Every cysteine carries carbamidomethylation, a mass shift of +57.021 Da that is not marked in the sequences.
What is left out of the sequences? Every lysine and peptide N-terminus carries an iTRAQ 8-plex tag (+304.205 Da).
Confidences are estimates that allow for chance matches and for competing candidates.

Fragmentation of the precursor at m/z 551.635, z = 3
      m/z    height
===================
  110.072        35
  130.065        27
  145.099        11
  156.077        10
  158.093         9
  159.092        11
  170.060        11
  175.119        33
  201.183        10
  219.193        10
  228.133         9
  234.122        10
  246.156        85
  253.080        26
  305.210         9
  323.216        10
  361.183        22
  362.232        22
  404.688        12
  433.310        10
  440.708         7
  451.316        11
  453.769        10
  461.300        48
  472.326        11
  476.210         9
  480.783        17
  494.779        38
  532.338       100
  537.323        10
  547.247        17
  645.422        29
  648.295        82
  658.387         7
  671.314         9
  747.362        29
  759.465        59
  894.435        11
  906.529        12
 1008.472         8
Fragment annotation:
532.34 → b3+
246.16 → y2+
648.30 → y6+
759.47 → b5+
461.30 → b2+
175.12 → y1+
645.42 → b4+
747.36 → y7+
361.18 → y3+
362.23 → b1+
547.25 → y5+
906.53 → b6+
894.44 → y8+
433.31 → a2+
305.21 → intact tag
228.13 → int. IN
476.21 → y4+
158.09 → y1-NH3+
1008.47 → y9+
Ranked matches:
- GVAINFVTADDAR (99%)
Modifications: only the fixed ones
Elemental formula: C65[13C]7H117N20[15N]O23
Calculated mass: 1651.8836 Da
Order not fixed by the main ion series: none

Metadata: organism=Penaeus vannamei. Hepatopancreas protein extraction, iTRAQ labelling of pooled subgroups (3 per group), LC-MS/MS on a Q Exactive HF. Conditions of this sample: material: hepatopancreas; treatment: white spot syndrome virus infection; time: 12 h post infection. Protein cleavage by trypsin. MS instrument: Q Exactive HF.